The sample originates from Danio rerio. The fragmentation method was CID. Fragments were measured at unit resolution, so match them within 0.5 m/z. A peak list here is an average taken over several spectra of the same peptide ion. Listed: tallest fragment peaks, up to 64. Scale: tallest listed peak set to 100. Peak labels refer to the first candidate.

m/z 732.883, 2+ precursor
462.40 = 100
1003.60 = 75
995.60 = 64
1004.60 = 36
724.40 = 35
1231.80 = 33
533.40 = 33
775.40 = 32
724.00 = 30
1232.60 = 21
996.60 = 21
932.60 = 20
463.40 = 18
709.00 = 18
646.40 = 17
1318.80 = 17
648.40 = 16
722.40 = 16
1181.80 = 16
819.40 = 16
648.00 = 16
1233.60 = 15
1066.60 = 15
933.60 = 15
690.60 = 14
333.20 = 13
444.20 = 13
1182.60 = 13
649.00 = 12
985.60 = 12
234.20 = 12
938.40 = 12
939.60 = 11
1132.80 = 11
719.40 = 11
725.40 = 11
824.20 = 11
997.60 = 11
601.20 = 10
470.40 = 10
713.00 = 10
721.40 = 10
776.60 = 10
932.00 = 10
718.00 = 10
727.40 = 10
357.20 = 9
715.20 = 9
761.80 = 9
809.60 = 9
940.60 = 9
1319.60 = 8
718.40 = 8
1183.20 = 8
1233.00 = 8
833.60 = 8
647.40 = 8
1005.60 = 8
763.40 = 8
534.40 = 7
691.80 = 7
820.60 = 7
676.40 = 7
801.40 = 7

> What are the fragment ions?
y2 = 234.20, y3 = 333.20, y4 = 462.40, y5 = 533.40, y6 = 646.40, y7 = 775.40, y9 = 995.60, y10 = 1066.60, y11 = 1181.80, y12++ = 648.00, b5 = 470.40, b8 = 819.40, b9 = 932.60, b10 = 1003.60, b11 = 1132.80, b12 = 1231.80, b13 = 1318.80, b8-H2O = 801.40, b10-H2O = 985.60, precursor-H2O++ = 724.00, y4 iso1 = 463.40, y5 iso1 = 534.40, y6 iso1 = 647.40, y7 iso1 = 776.60, b8 iso1 = 820.60, b9 iso1 = 933.60, y9 iso1 = 996.60, b10 iso1 = 1004.60

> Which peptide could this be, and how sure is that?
{"GIIDAGYEIAEVSK": 0.99}

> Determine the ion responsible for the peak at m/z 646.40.
The ion observed at m/z 646.40 is y6. It represents the last 6 residues (IAEVSK), charge 1+.

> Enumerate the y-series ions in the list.
y2, y3, y4, y5, y6, y7, y9, y10, y11 and y12.

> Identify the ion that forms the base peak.
m/z 462.40, ion y4, the last 4 residues (EVSK), charge 1+.

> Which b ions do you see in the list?
b5, b8, b9, b10, b11, b12 and b13.